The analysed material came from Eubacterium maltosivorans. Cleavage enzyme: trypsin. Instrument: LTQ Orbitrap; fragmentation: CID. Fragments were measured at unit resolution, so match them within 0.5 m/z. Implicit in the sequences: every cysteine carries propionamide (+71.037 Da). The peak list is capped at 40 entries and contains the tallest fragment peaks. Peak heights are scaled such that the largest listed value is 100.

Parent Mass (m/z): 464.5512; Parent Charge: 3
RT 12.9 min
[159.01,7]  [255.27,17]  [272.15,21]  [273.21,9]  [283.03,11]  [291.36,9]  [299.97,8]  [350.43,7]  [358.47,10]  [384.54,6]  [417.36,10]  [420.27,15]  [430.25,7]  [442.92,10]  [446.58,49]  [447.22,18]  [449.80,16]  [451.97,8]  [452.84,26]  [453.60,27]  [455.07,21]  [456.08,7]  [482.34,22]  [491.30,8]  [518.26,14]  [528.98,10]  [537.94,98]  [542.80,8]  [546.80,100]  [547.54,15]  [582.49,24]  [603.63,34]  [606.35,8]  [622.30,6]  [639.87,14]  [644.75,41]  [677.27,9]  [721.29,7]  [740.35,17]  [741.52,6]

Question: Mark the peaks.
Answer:
291.36  y3+ +GSK
420.27  y4+ +E
491.30  y5+ +A
606.35  y6+ +D
721.29  y7+ +D
482.34  y9++ +NK
546.80  y10++ +E
603.63  y11++ +I
537.94  y10-H2O++
384.54  b6-H2O++
272.15  a2+ or b4++

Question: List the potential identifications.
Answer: WIENKDDAEGSK, probability 0.99

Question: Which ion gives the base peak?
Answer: Assignment for m/z 546.80: y10++, i.e. the last 10 residues (ENKDDAEGSK), charge 2+.

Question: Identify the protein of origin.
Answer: Pyruvate:ferredoxin oxidoreductase (nifJ, A0A4P9C5U9), residues 913 to 924.

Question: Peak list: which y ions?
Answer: y3, y4, y5, y6, y7, y9, y10 and y11.

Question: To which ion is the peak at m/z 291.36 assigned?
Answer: Ion: y3+. m/z: 291.36. Corresponds to the last 3 residues (GSK), charge 1+.